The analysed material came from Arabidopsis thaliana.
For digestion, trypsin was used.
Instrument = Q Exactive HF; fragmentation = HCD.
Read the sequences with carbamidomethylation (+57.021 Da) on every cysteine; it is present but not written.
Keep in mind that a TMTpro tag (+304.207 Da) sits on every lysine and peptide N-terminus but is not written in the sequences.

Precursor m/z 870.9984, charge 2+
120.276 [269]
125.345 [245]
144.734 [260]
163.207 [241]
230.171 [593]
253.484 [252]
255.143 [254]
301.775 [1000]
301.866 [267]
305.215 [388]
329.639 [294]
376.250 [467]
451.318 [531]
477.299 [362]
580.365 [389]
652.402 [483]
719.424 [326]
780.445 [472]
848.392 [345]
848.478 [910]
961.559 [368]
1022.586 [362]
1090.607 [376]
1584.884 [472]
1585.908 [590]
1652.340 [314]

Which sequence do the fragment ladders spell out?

Precursor record: m/z 870.9984 | charge 2+ | neutral mass 1739.982 Da.

The y ladder begins at 19.018 (water plus a proton) and is read from the C-terminus:
y1 451.318: +432.300 = K(+304.21)
y2 580.365: +129.047 = E
y4 780.445: +200.080 = possibly A + E (order not shown)
y6 1022.586: +242.141 = possibly E + L/I (order not shown)
From: last y ion; to: whole peptide (MH+); difference: 718.40 = a gap that this step does not resolve

b ladder from the N-terminus, baseline proton = 1.007:
b1 376.250: +375.243 = A with the terminal +304.21
b2 477.299: +101.049 = T
b4 719.424: +242.125 = possibly E + L/I (order not shown)
b5 848.478: +129.054 = E
b6 961.559: +113.081 = L/I
b7 1090.607: +129.048 = E
From the last b ion up to MH+ less water: 632.37 = a gap that this step does not resolve

The complement of y 580.365 lies 71.02 from b 1090.607: A

Putting the steps together: AT[242.125 Da]ELEAEK. This is not a full sequence. Any L could be I.

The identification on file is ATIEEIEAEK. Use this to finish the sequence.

242.125 = IE (calculated 242.127)
Its calculated mass is 1739.980 Da, and the precursor gives 1739.982.

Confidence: 99%
Annotation:
- 305.215: tag ion
- 376.250: b1
- 451.318: y1
- 477.299: b2
- 580.365: y2
- 719.424: b4
- 780.445: y4
- 848.478: b5
- 961.559: b6
- 1022.586: y6
- 1090.607: b7